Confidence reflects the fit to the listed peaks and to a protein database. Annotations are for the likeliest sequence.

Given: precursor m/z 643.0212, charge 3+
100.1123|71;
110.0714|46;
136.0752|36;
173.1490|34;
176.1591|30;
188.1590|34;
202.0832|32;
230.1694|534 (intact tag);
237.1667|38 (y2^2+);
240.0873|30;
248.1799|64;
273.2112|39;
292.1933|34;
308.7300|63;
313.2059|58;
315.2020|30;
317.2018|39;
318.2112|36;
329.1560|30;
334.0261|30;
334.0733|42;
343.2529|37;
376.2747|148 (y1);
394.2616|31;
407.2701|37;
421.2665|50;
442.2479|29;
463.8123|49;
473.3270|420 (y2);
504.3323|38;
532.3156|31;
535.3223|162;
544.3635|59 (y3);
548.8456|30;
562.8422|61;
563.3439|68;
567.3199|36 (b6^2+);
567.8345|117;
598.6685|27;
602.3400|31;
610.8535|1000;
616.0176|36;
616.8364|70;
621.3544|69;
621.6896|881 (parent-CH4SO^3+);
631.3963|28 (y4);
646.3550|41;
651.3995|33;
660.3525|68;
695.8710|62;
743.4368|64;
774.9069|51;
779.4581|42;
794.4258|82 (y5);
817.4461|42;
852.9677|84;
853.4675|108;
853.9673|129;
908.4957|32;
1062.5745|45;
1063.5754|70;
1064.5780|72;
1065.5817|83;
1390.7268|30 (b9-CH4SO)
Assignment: (+229.16)-M(+15.99)K(+229.16)GNLDM(+31.99)SAPK(+229.16), 40%
Precursor neutral mass: 1926.042 Da

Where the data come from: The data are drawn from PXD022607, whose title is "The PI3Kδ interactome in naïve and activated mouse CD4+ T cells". organism=Mus musculus. The sample: material: CD4+ T cell blasts; extract: streptavidin affinity purification; mixed: p110δ-AviTag vs control pull-down, unstimulated vs TCR-stimulated. The protein sample was treated with trypsin for digestion. Instrument: Q Exactive Plus; fragmentation: HCD.